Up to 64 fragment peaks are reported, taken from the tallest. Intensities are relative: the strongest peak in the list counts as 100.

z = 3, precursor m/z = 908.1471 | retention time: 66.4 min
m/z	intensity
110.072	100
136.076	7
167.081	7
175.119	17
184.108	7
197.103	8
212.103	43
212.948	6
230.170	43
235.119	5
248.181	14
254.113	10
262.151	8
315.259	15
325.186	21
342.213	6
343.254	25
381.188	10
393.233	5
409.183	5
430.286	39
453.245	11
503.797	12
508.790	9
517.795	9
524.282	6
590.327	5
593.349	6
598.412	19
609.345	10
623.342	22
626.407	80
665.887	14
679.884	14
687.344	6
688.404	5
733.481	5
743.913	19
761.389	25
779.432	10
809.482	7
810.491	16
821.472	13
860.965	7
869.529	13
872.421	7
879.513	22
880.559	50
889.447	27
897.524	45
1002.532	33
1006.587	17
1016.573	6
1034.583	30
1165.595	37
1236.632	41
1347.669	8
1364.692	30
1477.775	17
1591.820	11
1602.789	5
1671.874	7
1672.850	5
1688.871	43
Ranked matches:
#1 (+229.16)-LSPVPSSHPNLQAYLQGNTQVSR - high, 99%
Modified residues: a TMT 6/10/11-plex tag on the N-terminus
Cleavages seen: 17 of 22
Protein: Prune exopolyphosphatase 1 (PRUNE1, F7D785)
Protein positions: 91-113
Species: Equus caballus
Precursor neutral mass: 2721.419 Da
Stretches of unproven order: P3-V4, P5-S6, G17-N18, T19-V21
Fragment annotation:
110.072	100	H immonium
136.076	7	Y immonium
167.081	7	?
175.119	17	y1
184.108	7	int(PN-CO)
197.103	8	?
212.103	43	int(PN)
212.948	6	?
230.170	43	tag ion
235.119	5	int(HP)
248.181	14	?
254.113	10	?
262.151	8	y2
315.259	15	a1
325.186	21	int(PNL)
342.213	6	?
343.254	25	b1
381.188	10	?
393.233	5	?
409.183	5	int(PSSH)
430.286	39	b2
453.245	11	int(PNLQ)
503.797	12	?
508.790	9	b8-H2O++
517.795	9	b8++
524.282	6	int(PNLQA)
590.327	5	y5
593.349	6	?
598.412	19	a4
609.345	10	?
623.342	22	b10++
626.407	80	b4
665.887	14	?
679.884	14	b11++
687.344	6	y6-NH3
688.404	5	?
733.481	5	?
743.913	19	b12++
761.389	25	y7
779.432	10	b13++
809.482	7	?
810.491	16	b6
821.472	13	?
860.965	7	b14++
869.529	13	a7
872.421	7	y8-NH3
879.513	22	b7-H2O
880.559	50	?
889.447	27	y8
897.524	45	b7
1002.532	33	y9
1006.587	17	a8
1016.573	6	b8-H2O
1034.583	30	b8
1165.595	37	y10
1236.632	41	y11
1347.669	8	y12-NH3
1364.692	30	y12
1477.775	17	y13
1591.820	11	y14
1602.789	5	?
1671.874	7	?
1672.850	5	?
1688.871	43	y15

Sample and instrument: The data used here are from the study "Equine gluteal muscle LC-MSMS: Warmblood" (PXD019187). Sample species: Equus caballus. Experimental condition: strain: Warmblood; material: gluteus medius muscle; mixed groups: myofibrillar myopathy and control horses in one TMT10 set; extract: RIPA buffer protein extract, tryptic peptides. The protease used was trypsin. Run on Q Exactive HF.